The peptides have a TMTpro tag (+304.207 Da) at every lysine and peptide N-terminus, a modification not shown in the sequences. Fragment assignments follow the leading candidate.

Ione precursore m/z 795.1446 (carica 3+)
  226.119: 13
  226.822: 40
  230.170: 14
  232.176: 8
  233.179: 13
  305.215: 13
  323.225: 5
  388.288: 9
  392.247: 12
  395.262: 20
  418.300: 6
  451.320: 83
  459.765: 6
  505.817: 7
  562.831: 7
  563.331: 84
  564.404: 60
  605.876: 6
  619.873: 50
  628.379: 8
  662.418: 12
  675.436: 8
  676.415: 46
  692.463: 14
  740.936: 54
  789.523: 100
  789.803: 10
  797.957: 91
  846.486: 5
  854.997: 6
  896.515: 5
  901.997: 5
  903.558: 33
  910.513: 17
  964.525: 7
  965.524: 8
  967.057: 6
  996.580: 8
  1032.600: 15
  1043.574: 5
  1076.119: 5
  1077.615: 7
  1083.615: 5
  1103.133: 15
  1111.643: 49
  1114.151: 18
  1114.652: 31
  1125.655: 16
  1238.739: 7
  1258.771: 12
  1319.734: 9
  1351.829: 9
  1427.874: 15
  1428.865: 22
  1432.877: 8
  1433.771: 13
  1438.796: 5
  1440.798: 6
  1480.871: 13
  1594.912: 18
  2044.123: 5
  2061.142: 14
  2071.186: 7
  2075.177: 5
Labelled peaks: y1 +K = 451.32 | y2 +L = 564.40 | y3 +Q = 692.46 | y4++ +P = 395.26 | y5 +N = 903.56 | y6 +E = 1032.60 | y8 +LL = 1258.77 | b1 +S = 392.25 | b3++ +WK = 505.82 | b4 +D = 1125.66 | b4++ = 563.33 | b5 +L = 1238.74 | b5++ = 619.87 | b6 +L = 1351.83 | b6++ = 676.42 | b7 +E = 1480.87 | b7++ = 740.94 | b8 +N = 1594.91 | b8++ = 797.96 | b9++ +P = 846.49 | b10++ +Q = 910.51 | b11++ +L = 967.06 | y3-NH3 = 675.44 | b10-NH3++ = 902.00 | int(PQ) = 226.12 | intact tag = 305.22
Proposed sequence: SWKDLLENPQLK [confident]
Modifications: only the fixed ones; Elemental formula: C91[13C]21H182N20[15N]6O29; Explained intensity: 58%; Cleavages seen: 10 of 11; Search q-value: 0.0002; Protein: PotD protein (potD, Q6MN45); Precursor neutral mass: 2382.412 Da; Order taken from the database: W2-K3

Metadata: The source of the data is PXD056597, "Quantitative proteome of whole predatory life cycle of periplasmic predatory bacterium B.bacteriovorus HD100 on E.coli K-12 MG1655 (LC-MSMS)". The sample is from Bdellovibrio bacteriovorus HD100. Sample details: strain: HD100 and K-12 MG1655; material: cell pellet; genotype: wild type; medium: Ca/HEPES buffer. The digesting enzyme was trypsin. Note that the instrument was Orbitrap Fusion Lumos.